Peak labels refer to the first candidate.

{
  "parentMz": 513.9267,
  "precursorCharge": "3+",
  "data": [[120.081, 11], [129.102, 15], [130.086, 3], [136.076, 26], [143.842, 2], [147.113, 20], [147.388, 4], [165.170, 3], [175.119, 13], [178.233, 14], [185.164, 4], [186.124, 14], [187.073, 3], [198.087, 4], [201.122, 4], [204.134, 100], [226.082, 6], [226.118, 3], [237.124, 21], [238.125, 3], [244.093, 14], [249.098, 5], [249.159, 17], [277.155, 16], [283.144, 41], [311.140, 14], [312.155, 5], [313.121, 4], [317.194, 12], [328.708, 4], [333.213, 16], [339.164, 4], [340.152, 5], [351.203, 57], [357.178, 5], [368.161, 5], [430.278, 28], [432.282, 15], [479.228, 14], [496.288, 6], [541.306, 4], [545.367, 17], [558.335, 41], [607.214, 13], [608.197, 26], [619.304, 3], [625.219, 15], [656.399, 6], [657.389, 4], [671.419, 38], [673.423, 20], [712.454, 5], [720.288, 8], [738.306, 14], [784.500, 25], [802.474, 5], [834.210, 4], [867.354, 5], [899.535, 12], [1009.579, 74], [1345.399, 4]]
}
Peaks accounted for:
- 129.102: y1-H2O
- 130.086: y1-NH3
- 147.113: y1
- 198.087: b3^2
- 249.098: b2-NH3
- 333.213: y3
- 432.282: y4
- 545.367: y5
- 607.214: b5-H2O
- 608.197: b5-NH3
- 625.219: b5
- 656.399: y6-NH3
- 673.423: y6
- 738.306: b6
- 802.474: y7
- 867.354: b7
Peptide matches:
* QHEDDLEQLVSVK (99%)
Error: +0.4 ppm
Share of listed intensity explained: 22%
Bonds covered: 8 of 12
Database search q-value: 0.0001
Protein's organism: Trichoplusia ni
Neutral mass: 1538.758 Da
Order taken from the database: Q1-E3, S11-V12

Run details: Organisms in this study: Spodoptera frugiperda and Trichoplusia ni. Conditions of this sample: strain: High Five; material: cells; extract: tryptic peptides, high pH reversed-phase prefractionated; method: MaxQuant Andromeda peak list, HCD FTMS. Protein cleavage by trypsin. Fragment m/z values are singly charged equivalents where a charge could be assigned, and as recorded otherwise.